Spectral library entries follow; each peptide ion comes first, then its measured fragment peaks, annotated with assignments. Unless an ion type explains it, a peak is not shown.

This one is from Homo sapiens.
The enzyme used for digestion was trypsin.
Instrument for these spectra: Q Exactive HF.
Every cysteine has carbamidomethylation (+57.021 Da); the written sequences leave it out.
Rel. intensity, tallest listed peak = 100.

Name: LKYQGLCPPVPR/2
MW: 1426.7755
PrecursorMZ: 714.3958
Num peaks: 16
136.076 23 imm Y
175.119 6 y1
225.160 4 b2-17
242.187 30 b2
272.171 22 y2
349.149 7 int YQG
405.249 16 b3
548.323 5 y5-17
565.346 55 y5
657.854 18 y11(2+)
725.375 36 y6
838.451 6 y7
895.480 72 y8
1006.517 15 y9-17
1023.544 40 y9
1186.607 100 y10
Estimated confidence: secure

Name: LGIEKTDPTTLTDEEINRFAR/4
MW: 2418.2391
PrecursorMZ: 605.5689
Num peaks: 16
120.081 10 imm F
143.117 18 a2
171.112 35 b2
175.118 32 y1
453.250 13 y7(2+)
517.775 56 y8(2+)
549.316 9 y4
575.283 29 y9(2+)
625.810 100 y10(2+)
682.351 52 y11(2+)
732.875 72 y12(2+)
757.400 29 b7
783.393 11 y13(2+)
822.922 10 y14-18(2+)
831.933 78 y14(2+)
939.957 13 y16(2+)
Estimated confidence: secure

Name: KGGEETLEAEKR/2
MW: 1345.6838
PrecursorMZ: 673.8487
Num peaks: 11
175.119 92 y1
258.143 19 int EK
303.214 100 y2
503.293 19 y4
609.808 17 y11(2+)
632.339 26 y5
664.845 27 precursor-18(2+)
665.339 31 precursor-17(2+)
846.466 30 y7
1161.568 21 y10
1218.583 92 y11
Estimated confidence: secure